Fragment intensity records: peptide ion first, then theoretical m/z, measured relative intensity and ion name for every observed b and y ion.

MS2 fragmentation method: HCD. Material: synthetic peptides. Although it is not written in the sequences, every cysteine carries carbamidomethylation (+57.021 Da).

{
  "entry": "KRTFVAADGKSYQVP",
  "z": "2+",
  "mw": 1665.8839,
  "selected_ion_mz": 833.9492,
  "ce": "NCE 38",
  "mz": [116.071, 215.139, 533.319, 537.806, 581.322, 632.388, 662.854, 703.425, 726.883, 774.462, 776.418, 889.489, 946.510, 1074.605, 1324.701],
  "ab": [22, 15, 15, 19, 31, 29, 15, 20, 19, 30, 19, 100, 49, 24, 10],
  "ion": ["y1", "y2", "b4", "b10(2+)", "b11(2+)", "b5", "b12(2+)", "b6", "b13(2+)", "b7", "b14(2+)", "b8", "b9", "b10", "b12"]
}

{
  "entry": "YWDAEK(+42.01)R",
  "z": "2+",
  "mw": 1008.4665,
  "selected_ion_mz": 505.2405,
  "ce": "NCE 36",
  "mz": [175.119, 345.224, 350.150, 465.177, 474.267, 545.304, 660.331, 846.410],
  "ab": [15, 29, 5, 2, 7, 45, 100, 22],
  "ion": ["y1", "y2", "b2", "b3", "y3", "y4", "y5", "y6"]
}

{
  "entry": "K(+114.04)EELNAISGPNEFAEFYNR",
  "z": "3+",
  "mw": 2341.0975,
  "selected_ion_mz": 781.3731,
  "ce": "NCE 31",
  "mz": [175.119, 289.162, 364.682, 372.188, 400.201, 452.225, 473.725, 500.259, 501.230, 599.294, 614.314, 643.794, 672.304, 698.839, 715.820, 728.336, 772.362, 799.394, 912.479, 946.442, 999.511, 1056.532, 1075.484, 1189.527, 1286.580, 1343.601, 1430.634],
  "ab": [6, 8, 3, 6, 6, 16, 1, 3, 7, 30, 9, 22, 6, 7, 3, 44, 2, 100, 20, 44, 8, 8, 14, 7, 9, 7, 14],
  "ion": ["y1", "y2", "b5(2+)", "b2", "b6(2+)", "y3", "y7(2+)", "b8(2+)", "b3", "y4", "b4", "y10(2+)", "y11(2+)", "b12(2+)", "y12(2+)", "y5", "y13(2+)", "b6", "b7", "y7", "b8", "b9", "y8", "y9", "y10", "y11", "y12"]
}

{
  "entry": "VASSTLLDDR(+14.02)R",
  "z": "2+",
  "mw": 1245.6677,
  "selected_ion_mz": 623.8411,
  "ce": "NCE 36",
  "mz": [171.113, 175.119, 258.145, 345.236, 451.756, 460.263, 495.272, 538.788, 574.307, 902.447],
  "ab": [85, 76, 37, 100, 14, 37, 18, 63, 74, 16],
  "ion": ["b2", "y1", "b3", "y2", "y7(2+)", "y3", "y8(2+)", "y9(2+)", "y10(2+)", "b9"]
}

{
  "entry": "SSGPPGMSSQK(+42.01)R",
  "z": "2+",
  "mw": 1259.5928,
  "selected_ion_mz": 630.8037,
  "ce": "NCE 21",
  "mz": [175.071, 175.119, 232.093, 329.146, 345.224, 426.198, 466.735, 473.283, 483.220, 515.261, 543.772, 560.315, 587.288, 614.260, 647.347, 701.292, 778.388, 835.409, 916.383, 932.462, 1029.515],
  "ab": [1, 3, 1, 8, 2, 3, 2, 2, 3, 88, 100, 6, 6, 10, 20, 2, 6, 9, 1, 29, 2],
  "ion": ["b2", "y1", "b3", "b4", "y2", "b5", "y8(2+)", "y3", "b6", "y9(2+)", "y10(2+)", "y4", "y11(2+)", "b7", "y5", "b8", "y6", "y7", "b10", "y8", "y9"]
}